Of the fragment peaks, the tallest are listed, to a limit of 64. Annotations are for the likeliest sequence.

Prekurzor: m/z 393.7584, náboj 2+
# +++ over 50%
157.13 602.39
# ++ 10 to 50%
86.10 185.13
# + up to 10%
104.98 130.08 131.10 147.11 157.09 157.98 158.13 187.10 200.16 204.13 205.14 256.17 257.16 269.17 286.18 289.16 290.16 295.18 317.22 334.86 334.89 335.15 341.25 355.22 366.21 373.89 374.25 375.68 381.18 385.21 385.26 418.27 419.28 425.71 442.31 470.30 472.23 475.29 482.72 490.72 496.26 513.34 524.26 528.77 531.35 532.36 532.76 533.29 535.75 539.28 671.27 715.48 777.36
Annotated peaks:
147.11,y1 +K
204.13,y2 +G
317.22,y3 +L
418.27,y4 +T
531.35,y5 +L
602.39,y6 +A
715.48,y7 +I
185.13,b2 +AI
256.17,b3 +A
470.30,b5 +LT
130.08,y1-NH3
187.10,y2-NH3
513.34,y5-H2O
157.13,a2
286.18,internal-ALT
86.10,immonium L/I
Peptide matches:
1. AIALTLGK (very high)
Modified residues: none; Elemental formula: C36H67N9O10; Monoisotopic mass: 785.5011 Da; Mass error: +1.5 ppm; Share of listed intensity explained: 75%; Bonds covered: 7 of 7; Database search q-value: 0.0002; Precursor neutral mass: 785.502 Da; Residues whose order the peaks leave open: none

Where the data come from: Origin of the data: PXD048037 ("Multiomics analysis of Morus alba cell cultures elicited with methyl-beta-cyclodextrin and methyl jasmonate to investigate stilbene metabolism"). Biological source: Morus alba. Sample conditions: material: suspension culture cells; extract: total protein, phenol extraction, tryptic digest; treatment: control (unelicited); time: 24 h. Enzyme used for proteolysis: trypsin. Which instrument and fragmentation? 6550 iFunnel Q-TOF LC/MS and CID.